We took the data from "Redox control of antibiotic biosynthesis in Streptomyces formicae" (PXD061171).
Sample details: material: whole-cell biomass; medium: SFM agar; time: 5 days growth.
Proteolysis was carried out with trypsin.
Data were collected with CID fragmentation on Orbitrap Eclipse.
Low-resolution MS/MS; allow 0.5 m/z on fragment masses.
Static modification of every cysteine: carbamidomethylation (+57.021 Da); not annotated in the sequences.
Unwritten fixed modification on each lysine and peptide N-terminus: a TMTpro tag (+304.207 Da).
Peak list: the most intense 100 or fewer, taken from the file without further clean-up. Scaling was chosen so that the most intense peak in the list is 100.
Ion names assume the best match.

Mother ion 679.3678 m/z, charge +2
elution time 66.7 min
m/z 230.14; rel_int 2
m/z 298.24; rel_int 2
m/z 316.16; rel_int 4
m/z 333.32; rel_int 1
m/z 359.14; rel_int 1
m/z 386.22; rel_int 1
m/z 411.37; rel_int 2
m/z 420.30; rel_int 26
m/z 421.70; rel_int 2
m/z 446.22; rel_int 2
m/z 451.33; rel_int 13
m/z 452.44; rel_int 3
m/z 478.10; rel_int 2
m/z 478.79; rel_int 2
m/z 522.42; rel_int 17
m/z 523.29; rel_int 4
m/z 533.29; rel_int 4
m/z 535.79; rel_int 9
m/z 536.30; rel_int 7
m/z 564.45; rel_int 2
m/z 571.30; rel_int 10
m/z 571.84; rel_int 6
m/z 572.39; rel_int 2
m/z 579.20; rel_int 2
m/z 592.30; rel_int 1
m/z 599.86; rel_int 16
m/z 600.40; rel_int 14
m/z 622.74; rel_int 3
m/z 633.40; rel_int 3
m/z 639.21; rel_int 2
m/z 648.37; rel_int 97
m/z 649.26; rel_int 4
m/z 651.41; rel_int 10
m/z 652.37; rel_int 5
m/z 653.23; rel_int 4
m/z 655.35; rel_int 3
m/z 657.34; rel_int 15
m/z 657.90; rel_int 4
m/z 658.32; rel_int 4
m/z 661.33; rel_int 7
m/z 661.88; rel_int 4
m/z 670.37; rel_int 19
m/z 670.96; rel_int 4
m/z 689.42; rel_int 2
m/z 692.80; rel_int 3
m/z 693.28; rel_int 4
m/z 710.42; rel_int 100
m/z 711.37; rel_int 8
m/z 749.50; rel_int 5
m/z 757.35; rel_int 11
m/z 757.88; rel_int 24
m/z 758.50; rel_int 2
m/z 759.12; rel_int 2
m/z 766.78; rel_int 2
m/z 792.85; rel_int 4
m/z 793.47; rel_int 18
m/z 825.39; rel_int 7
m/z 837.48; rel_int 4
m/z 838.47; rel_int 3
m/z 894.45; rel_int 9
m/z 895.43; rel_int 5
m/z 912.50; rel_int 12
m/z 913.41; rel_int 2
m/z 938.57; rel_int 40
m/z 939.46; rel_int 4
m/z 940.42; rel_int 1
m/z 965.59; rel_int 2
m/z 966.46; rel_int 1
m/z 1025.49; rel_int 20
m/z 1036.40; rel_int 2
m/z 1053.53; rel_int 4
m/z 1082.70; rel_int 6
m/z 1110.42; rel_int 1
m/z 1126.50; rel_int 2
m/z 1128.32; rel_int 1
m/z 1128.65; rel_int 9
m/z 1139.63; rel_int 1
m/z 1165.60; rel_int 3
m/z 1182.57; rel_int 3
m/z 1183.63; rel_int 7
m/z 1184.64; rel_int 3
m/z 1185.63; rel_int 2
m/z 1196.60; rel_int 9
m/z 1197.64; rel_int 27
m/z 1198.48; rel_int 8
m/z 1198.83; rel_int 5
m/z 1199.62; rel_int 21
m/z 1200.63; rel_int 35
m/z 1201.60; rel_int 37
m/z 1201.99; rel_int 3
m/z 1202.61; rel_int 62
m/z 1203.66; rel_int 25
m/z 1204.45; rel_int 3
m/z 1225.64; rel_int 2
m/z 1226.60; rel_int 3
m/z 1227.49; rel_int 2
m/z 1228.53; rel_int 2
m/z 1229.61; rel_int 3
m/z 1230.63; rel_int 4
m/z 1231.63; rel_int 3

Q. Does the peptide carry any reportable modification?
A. Negative.

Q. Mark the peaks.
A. y(6) 710.42, b(3) 648.37, y(8) 938.57, b(1) 420.30, b(6) 1025.49, prec-H2O²⁺ 670.37, b(5) 912.50, b(5)-H2O 894.45, y(6) M+1 711.37, b(8) 1183.63, y(7) 825.39, b(7) 1082.70, b(4) 749.50, b(5)-H2O M+1 895.43, b(3) M+1 649.26, b(2) 533.29, y(3)-NH3 316.16, y(8) M+1 939.46, b(8) M+1 1184.64, b(8)-H2O 1165.60, b(5) M+1 913.41

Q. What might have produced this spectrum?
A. DIDTYLGTR (99%)

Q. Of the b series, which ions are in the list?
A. b1, b2, b3, b4, b5, b6, b7 and b8.